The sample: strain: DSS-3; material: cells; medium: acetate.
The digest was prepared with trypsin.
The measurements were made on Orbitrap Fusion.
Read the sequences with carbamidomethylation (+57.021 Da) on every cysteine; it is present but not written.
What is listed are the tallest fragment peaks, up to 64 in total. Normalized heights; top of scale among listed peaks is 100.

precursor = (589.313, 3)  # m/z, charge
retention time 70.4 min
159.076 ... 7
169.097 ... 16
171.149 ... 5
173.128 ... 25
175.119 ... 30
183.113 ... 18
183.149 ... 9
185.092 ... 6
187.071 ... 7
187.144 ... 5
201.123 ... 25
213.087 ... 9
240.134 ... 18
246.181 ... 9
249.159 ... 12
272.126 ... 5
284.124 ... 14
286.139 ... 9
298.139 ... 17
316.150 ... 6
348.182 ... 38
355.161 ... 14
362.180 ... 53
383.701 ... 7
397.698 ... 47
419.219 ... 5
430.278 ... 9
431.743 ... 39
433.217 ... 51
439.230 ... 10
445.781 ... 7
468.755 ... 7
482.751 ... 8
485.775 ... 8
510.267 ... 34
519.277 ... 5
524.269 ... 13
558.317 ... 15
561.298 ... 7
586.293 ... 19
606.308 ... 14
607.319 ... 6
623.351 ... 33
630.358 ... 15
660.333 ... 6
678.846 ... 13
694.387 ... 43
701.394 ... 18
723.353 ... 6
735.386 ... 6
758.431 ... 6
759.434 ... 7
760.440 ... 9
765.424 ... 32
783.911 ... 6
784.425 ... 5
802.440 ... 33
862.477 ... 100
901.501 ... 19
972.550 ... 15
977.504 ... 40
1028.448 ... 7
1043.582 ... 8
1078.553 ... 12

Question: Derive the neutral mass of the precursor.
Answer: Neutral mass = 3 × (m/z − 1.00728) = 1764.917 Da.

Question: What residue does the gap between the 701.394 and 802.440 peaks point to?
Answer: The two peaks differ by 101.046; this matches threonine (T), residue mass 101.048.

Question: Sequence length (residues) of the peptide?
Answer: Its length is 17 residues.

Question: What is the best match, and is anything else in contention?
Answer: TREQAHAAVTAAEAALR, probability 99%

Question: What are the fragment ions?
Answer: 175.119 (y(1)); 272.126 (internal-AAE); 362.180 (b(6)^2); 397.698 (b(7)^2); 430.278 (y(4)); 433.217 (b(8)^2); 482.751 (b(9)^2); 524.269 (b(10)-18^2); 586.293 (b(5)); 630.358 (y(6)); 701.394 (y(7)); 723.353 (b(6)); 784.425 (y(8)-18); 802.440 (y(8)); 901.501 (y(9)); 972.550 (y(10)); 1043.582 (y(11))

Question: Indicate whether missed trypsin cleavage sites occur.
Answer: n = 1; after R2.

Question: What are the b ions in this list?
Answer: b5, b6, b7, b8 and b9.